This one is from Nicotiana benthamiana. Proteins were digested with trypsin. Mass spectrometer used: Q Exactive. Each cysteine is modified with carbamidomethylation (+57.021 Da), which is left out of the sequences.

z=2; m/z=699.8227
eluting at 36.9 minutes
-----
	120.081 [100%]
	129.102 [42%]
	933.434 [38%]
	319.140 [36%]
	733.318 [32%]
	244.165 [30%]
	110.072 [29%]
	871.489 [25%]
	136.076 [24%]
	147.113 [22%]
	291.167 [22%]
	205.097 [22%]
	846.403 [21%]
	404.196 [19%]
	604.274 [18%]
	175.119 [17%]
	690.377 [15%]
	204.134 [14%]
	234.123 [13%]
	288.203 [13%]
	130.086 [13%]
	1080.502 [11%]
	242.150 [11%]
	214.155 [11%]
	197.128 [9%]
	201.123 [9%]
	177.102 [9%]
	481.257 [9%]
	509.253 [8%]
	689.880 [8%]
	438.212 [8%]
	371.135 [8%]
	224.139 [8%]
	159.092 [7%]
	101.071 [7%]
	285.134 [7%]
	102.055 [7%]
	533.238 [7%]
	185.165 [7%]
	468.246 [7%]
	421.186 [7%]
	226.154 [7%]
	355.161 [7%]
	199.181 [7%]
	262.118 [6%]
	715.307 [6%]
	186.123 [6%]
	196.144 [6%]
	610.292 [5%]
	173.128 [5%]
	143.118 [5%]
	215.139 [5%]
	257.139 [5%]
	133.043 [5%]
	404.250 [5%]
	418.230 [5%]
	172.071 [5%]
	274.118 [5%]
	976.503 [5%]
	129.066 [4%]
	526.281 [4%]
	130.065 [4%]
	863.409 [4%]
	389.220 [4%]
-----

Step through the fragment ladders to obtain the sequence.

The precursor's neutral mass is 1397.631 Da, given m/z 699.8227 and charge 2+.

Here is the y series, read from the C-terminus and starting from water plus a proton (19.018):
y1 147.113: +128.095 = K
y2 244.165: +97.052 = P
y3 404.196: +160.031 = C(+57.02)
y4 533.238: +129.042 = E
y5 604.274: +71.036 = A
y6 733.318: +129.044 = E
y7 846.403: +113.085 = L/I
y8 933.434: +87.031 = S
y9 1080.502: +147.068 = F
MH+ exceeds the last y ion by 318.14, corresponding to a stretch that the mass alone does not identify

b series read N-terminus first; origin at a proton (1.007):
b2 205.097: +204.090 = a gap (could be F + G, in either order)
b3 319.140: +114.043 = N

Partial sequence: [gap 204.090]NFSLEAECPK. Any L could be I.

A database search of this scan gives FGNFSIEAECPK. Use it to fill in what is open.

- FG: calculated 204.090, observed 204.090
The whole peptide comes to 1397.629 Da, against 1397.631 measured.

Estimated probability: 0.99
Fragment ions: 102.055 Imm-E, 120.081 Imm-F, 129.102 y1-18, 130.086 y1-17, 133.043 Imm-C(cam), 147.113 y1, 172.071 int(GN), 173.128 int(SI-28), 177.102 a2, 201.123 int(SI), 205.097 b2, 226.154 y2-18, 234.123 int(NF-28), 244.165 y2, 262.118 int(NF), 319.140 b3, 404.196 y3, 533.238 y4, 604.274 y5, 715.307 y6-18, 733.318 y6, 846.403 y7, 933.434 y8, 1080.502 y9
Likely interfering peptide: QLFHPEQLISGK [z=2] - 204.134 y2, 242.150 b2, 291.167 y3, 389.220 b3, 404.250 y4, 871.489 y8